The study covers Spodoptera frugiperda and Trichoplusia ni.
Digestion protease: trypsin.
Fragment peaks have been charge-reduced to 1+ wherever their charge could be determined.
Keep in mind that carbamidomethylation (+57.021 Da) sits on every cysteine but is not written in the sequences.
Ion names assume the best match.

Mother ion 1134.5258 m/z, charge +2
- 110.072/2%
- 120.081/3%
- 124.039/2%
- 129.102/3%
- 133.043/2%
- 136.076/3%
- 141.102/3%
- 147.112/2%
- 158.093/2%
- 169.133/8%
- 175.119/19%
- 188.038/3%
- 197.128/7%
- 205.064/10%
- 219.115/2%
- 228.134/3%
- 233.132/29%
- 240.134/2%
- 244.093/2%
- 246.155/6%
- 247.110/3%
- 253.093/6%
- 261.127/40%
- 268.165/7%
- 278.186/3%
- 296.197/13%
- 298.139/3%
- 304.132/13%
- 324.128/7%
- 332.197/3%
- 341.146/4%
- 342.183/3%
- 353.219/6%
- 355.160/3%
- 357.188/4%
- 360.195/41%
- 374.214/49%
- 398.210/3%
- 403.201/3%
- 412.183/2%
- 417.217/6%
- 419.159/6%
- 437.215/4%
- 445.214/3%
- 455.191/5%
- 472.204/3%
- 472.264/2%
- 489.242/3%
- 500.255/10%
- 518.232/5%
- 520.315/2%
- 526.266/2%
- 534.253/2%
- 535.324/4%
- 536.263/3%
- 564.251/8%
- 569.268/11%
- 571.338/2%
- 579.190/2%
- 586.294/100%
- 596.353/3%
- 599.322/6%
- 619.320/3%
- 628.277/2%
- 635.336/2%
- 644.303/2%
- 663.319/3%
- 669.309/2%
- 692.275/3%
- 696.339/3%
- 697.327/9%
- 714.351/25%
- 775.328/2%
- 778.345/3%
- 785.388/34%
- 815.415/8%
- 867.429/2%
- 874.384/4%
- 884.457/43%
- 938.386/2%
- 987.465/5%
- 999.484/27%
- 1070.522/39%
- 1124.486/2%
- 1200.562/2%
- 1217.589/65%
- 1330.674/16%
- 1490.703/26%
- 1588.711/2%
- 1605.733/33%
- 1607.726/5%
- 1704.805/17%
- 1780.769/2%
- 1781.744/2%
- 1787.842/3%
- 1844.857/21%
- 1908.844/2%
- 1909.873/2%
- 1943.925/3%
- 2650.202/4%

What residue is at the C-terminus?
Arginine (R)

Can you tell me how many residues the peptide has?
20 amino acid residues.

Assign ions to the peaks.
* 175.119 = y1
* 246.155 = y2
* 374.214 = y3
* 489.242 = y4
* 586.294 = y5
* 714.351 = y6
* 785.388 = y7
* 884.457 = y8
* 999.484 = y9
* 1070.522 = y10
* 1217.589 = y11
* 1330.674 = y12
* 1490.703 = y13
* 1605.733 = y14
* 1704.805 = y15
* 1908.844 = y17
* 261.127 = b2
* 360.195 = b3
* 417.217 = b4
* 564.251 = b5
* 663.319 = b6
* 778.345 = b7
* 938.386 = b8
* 158.093 = y1-NH3
* 357.188 = y3-NH3
* 569.268 = y5-NH3
* 696.339 = y6-H2O
* 697.327 = y6-NH3
* 867.429 = y8-NH3
* 1200.562 = y11-NH3
* 1588.711 = y14-NH3
* 1787.842 = y16-CH4SO
* 1844.857 = y17-CH4SO
* 1943.925 = y18-CH4SO
* 197.128 = b2-CH4SO
* 296.197 = b3-CH4SO
* 342.183 = b3-H2O
* 353.219 = b4-CH4SO
* 500.255 = b5-CH4SO
* 599.322 = b6-CH4SO
* 874.384 = b8-CH4SO
* 987.465 = b9-CH4SO
* 233.132 = a2
* 332.197 = a3
* 205.064 = int. GM[Oxidation]
* 219.115 = int. FA
* 244.093 = int. DQ
* 247.110 = int. M[Oxidation]V
* 304.132 = int. VGM[Oxidation]
* 341.146 = int. QPD
* 403.201 = int. VGM[Oxidation]V
* 412.183 = int. AQPD
* 419.159 = int. GM[Oxidation]VD
* 120.081 = Imm-F
* 133.043 = Imm-C(cam)

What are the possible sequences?
M[Oxidation]LVGM[Oxidation]VDCIFADVAQPDQAR (prob. 0.99)